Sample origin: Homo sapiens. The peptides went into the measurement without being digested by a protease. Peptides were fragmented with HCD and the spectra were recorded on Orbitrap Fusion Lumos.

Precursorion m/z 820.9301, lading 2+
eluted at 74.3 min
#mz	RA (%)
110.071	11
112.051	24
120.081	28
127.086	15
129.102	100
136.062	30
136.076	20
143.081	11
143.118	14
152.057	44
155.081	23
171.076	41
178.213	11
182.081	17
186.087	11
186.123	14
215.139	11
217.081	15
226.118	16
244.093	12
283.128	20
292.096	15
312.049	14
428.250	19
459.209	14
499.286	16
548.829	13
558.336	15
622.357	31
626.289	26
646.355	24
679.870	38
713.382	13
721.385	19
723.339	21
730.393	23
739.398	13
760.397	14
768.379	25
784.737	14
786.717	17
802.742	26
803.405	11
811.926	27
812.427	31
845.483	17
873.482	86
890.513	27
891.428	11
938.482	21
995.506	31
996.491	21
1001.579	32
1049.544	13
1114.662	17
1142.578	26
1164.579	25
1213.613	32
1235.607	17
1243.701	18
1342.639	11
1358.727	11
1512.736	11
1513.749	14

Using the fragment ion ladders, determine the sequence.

The precursor at m/z 820.9301, charge 2+, has a neutral mass of 1639.846 Da.

In the y series, reading runs from the C-terminus and begins at water plus a proton (19.018):
y1 182.081: +163.063 = Y
y2 283.128: +101.047 = T
y(n) 768.379: +485.251 = residues left unassigned
y(n) 938.482: +170.103 = a gap (could be A + V, or G + L/I, in either order)
y(n) 995.506: +57.024 = G
y(n) 1142.578: +147.072 = F
y(n) 1213.613: +71.035 = A
y(n) 1342.639: +129.026 = E
End of the y ladder to MH+: 298.21 = residues left unassigned

b series, read from the N-terminus, beginning at a proton (1.007):
b2 186.123: +185.116 = a gap (could be G + K, in either order)
b4 428.250: +242.127 = a gap (could be E + L/I, or K + N, in either order)
b5 499.286: +71.036 = A
b6 646.355: +147.069 = F
b(n) 760.397: +114.042 = tentatively N, or G + G
b(n) 873.482: +113.085 = L/I
b(n) 1001.579: +128.097 = K
b(n) 1114.662: +113.083 = L/I
b(n) 1243.701: +129.039 = E
b(n) 1358.727: +115.026 = D
What is left from the last b ion to MH+ less water: 264.12 = a gap (could be T + Y, in either order)

Joining the ladders at b 186.123 and y 1342.639: 113.10 = L/I
Joining the ladders at b 760.397 and y 938.482: 57.02 = G

These singly charged ions give only part of the sequence: [185.116]LEAFGGLKLEDTY. Leu and Ile weigh the same, so both are written L.

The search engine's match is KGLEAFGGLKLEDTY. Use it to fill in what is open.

Gap 185.116 -> KG (185.116)
Its calculated mass is 1639.846 Da, and the precursor gives 1639.846.

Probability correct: 0.99
Identified fragments:
Imm-F 120.081
Imm-Y 136.076
y1 182.081
b2 186.123
int DT 217.081
y2 283.128
b4 428.250
int LEDT 459.209
b5 499.286
b11-H2O++ 548.829
b12++ 622.357
b6 646.355
b13++ 679.870
b14-H2O++ 721.385
b14++ 730.393
b8 760.397
y6 768.379
prec-H2O++ 811.926
prec-H2O++ iso1 812.427
a9 845.483
b9 873.482
y8 938.482
y9 995.506
b10 1001.579
b11 1114.662
y10 1142.578
y11 1213.613
b12 1243.701
y12 1342.639
b13 1358.727